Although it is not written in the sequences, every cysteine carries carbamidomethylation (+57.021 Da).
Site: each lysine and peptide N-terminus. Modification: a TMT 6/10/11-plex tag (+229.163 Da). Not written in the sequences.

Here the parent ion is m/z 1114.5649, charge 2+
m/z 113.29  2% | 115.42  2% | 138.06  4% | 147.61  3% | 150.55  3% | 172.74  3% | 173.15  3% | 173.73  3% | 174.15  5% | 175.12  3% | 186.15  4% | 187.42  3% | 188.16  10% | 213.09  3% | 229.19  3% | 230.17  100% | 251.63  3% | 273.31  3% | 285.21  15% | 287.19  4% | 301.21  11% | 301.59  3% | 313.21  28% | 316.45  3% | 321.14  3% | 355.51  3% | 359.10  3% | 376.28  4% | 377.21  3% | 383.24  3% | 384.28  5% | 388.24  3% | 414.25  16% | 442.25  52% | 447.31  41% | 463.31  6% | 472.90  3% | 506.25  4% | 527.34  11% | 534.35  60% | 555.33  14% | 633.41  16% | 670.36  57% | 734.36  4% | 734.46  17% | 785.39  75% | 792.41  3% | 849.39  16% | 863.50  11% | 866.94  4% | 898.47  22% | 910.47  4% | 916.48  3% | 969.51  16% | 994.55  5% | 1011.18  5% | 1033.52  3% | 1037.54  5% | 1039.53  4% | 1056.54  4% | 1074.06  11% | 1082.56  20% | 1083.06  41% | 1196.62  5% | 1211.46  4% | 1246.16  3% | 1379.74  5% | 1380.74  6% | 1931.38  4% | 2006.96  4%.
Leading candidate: M(+15.99)EIDDLASNMETVSKA
Assignment confidence: 99%
Elemental formula: C87[13C]8H160N20[15N]2O34S2
Bonds covered: 10 of 15
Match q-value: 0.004
Species: Mus musculus
Specificity: one end was not made by the enzyme
Order not fixed by the main ion series: I3-D4, L6-N9, K15-A16
Explained peaks: y2 (447.31) | y3 (534.35) | y4 (633.41) | y5 (734.46) | y6 (863.50) | y7 (994.55) | y11 (1379.74) | b1 (377.21) | b2 (506.25) | b4 (734.36) | b5 (849.39) | b2-CH4SO (442.25) | b3-CH4SO (555.33) | b4-CH4SO (670.36) | b5-CH4SO (785.39) | b6-CH4SO (898.47) | b7-CH4SO (969.51) | b8-CH4SO (1056.54) | prec-CH4SO²⁺ (1082.56) | tag ion (230.17) | prec-CH4SO²⁺ iso1 (1083.06) | y11 iso1 (1380.74)

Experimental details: Sample origin: Mus musculus. Experimental condition: strain: C57BL/6 background; material: tibialis anterior muscle; health: mixed: healthy and Duchenne muscular dystrophy models; multiplexed genotypes: wild type, mdx, mdx52 (3 mice each); fraction: IEF fraction 10. Digestion was done with trypsin. Which instrument and fragmentation? Q Exactive and HCD.